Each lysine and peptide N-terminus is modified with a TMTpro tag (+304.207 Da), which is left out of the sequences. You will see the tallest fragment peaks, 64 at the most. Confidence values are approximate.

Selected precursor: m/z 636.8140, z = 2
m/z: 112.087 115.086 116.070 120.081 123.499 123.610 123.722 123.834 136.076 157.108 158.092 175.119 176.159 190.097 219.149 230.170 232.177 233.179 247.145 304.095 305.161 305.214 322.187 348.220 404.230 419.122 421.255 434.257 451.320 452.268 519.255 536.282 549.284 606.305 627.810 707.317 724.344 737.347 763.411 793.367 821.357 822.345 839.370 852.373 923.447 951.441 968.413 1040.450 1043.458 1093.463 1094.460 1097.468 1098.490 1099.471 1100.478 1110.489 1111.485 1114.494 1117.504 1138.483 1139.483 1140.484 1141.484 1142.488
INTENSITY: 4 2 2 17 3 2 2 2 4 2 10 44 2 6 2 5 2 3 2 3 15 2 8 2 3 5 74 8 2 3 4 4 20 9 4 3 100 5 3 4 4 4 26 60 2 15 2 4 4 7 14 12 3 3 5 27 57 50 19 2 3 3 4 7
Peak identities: 175.119 is y1 | 322.187 is y2 | 421.255 is y3 | 536.282 is y4 | 724.344 is y6 | 839.370 is y7 | 434.257 is b1 | 549.284 is b2 | 606.305 is b3 | 737.347 is b4 | 852.373 is b5 | 951.441 is b6 | 157.108 is y1-H2O | 158.092 is y1-NH3 | 305.161 is y2-NH3 | 404.230 is y3-NH3 | 519.255 is y4-NH3 | 707.317 is y6-NH3 | 821.357 is y7-H2O | 822.345 is y7-NH3 | 923.447 is a6 | 627.810 is prec-H2O^2 | 219.149 is internal-VF-CO | 247.145 is internal-VF | 304.095 is internal-N[Deamidated]GM | 419.122 is internal-N[Deamidated]GMD | 112.087 is Imm-R-NH3 | 120.081 is Imm-F | 305.214 is tag ion
Peptide call: EN[Deamidated]GMDVFR - 99%
Bonds covered: 7 of 7
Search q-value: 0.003
Precursor neutral mass: 1271.613 Da
Stretches of unproven order: none

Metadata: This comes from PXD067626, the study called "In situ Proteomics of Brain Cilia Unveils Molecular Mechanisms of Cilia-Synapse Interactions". This sample is of Mus musculus origin. Conditions of this sample: extract: streptavidin-enriched biotinylated proteins; fraction: fraction 4. Proteins were cut into peptides with trypsin. Fragmentation used: HCD.